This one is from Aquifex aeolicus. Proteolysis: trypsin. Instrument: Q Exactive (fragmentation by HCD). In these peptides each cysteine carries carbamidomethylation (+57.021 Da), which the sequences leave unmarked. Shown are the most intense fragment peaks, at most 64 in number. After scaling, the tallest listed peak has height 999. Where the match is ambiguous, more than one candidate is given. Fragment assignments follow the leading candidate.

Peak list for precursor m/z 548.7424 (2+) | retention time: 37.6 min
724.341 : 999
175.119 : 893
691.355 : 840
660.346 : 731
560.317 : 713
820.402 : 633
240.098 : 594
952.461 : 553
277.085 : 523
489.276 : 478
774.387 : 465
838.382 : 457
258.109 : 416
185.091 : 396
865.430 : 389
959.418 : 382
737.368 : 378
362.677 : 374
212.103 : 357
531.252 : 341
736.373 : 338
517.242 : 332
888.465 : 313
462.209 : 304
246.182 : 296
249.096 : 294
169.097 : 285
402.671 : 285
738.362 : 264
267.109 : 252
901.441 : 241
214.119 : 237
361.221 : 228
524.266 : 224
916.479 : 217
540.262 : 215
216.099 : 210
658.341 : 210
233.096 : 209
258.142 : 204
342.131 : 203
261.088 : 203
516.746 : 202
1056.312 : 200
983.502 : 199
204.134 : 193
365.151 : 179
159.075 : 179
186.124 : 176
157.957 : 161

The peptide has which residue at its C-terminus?
Arginine, written R.

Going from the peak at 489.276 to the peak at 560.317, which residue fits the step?
The gap amounts to 71.041; the matching residue is alanine (A) at residue mass 71.037.

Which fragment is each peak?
{"y1": 175.119, "y6": 691.355, "y5": 560.317, "y7": 820.402, "b2": 277.085, "y4": 489.276, "y3": 361.221, "b3-CH4SO": 342.131, "prec-CH4SO++": 516.746}

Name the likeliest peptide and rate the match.
M[+15.9949]EEMAQSVR
Confidence in the match: 0.99
Other possibilities: none

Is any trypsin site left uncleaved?
Zero missed sites.

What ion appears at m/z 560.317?
mz=560.317; ion=y5; description=the last 5 residues (AQSVR), charge 1+

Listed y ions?
y1, y3, y4, y5, y6 and y7.